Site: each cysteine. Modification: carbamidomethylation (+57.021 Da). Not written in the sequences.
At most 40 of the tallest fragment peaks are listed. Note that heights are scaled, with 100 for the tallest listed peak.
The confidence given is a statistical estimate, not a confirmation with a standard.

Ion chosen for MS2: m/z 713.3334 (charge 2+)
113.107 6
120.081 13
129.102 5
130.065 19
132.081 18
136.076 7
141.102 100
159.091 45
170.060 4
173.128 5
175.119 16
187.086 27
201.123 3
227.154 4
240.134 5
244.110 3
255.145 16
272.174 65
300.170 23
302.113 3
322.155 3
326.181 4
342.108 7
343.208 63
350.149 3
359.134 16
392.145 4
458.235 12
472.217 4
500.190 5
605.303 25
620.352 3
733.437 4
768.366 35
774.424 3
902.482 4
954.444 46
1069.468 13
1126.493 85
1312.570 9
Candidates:
- LWGDWYFDAPR, 99%
Molecular formula: C70H88N16O17
Calculated mass: 1424.6513 Da
Matched intensity: 69%
Cleavages seen: 10 of 10
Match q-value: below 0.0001
Residues the ladder does not order: none
Marked peaks: 175.119 y1, 272.174 y2, 343.208 y3, 458.235 y4, 605.303 y5, 768.366 y6, 954.444 y7, 1069.468 y8, 1126.493 y9, 1312.570 y10, 300.170 b2, 472.217 b4, 255.145 y2-NH3, 326.181 y3-NH3, 244.110 int. WG, 302.113 int. DW, 322.155 int. WY-CO, 350.149 int. WY, 359.134 int. WGD, 120.081 F immonium, 136.076 Y immonium, 159.091 W immonium

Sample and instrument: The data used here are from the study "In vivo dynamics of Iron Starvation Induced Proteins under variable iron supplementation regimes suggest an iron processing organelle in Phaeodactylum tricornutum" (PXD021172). The sample analysed here came from Phaeodactylum tricornutum. Experimental condition: material: cells. Digested with trypsin. Spectrometer: Q Exactive Plus.